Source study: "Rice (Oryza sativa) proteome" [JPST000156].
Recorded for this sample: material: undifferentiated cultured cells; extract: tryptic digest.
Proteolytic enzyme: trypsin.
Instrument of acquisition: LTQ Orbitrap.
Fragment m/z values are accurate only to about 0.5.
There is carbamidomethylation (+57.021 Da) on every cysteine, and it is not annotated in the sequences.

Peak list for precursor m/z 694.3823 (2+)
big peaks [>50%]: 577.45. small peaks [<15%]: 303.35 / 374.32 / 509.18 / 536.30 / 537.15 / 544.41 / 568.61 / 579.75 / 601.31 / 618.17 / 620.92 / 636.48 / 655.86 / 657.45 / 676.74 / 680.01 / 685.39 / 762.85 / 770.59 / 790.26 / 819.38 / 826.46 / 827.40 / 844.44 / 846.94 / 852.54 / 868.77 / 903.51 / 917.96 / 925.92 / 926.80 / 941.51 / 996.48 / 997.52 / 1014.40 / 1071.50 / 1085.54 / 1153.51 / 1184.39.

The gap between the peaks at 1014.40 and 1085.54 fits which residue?
The interval measures 71.14 and matches alanine (A), residue mass 71.04.

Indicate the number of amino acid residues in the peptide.
14 residues in total.

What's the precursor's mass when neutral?
(m/z − 1.00728) × 2 = 1386.750 Da.

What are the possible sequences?
- FSPDGNLIAVAVGK: confident, 99%

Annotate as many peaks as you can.
374.32: y4, 544.41: y6, 577.45: y12++, 618.17: b6, 620.92: y13++, 657.45: y7, 685.39: prec-H2O++, 770.59: y8, 941.51: y10, 997.52: b10-NH3, 1014.40: b10, 1085.54: b11, 1153.51: y12, 1184.39: b12

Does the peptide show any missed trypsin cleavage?
It has none.